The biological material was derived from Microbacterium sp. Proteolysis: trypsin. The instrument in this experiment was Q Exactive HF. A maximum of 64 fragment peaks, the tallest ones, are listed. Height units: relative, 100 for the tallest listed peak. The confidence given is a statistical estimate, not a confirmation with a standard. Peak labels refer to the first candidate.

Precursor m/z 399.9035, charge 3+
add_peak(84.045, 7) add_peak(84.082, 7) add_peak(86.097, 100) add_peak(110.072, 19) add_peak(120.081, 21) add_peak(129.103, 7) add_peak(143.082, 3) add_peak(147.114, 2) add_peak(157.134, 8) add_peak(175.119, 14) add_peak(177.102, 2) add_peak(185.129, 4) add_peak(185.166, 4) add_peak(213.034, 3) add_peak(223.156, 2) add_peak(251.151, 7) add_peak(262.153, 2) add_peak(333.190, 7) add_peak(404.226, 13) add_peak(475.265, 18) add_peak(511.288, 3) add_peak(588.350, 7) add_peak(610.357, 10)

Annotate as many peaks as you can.
y1 +R (175.119), y2 +S (262.153), y3 +A (333.190), y4 +A (404.226), y5 +A (475.265), y6 +I (588.350), b5 (511.288), b6 +V (610.357), internal-AA (143.082), internal-IA-CO (157.134), internal-IA (185.129), imm. K-NH3 (84.082), imm. L/I (86.097)

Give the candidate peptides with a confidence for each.
KGPDLVIAAASR
Confidence: secure, 99%

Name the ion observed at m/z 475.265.
Ion: y5. m/z: 475.265. Corresponds to the last 5 residues (AAASR), charge 1+.

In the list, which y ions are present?
y1, y2, y3, y4, y5 and y6.

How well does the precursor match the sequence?
+0.8 ppm, based on a calculated m/z of 399.9032.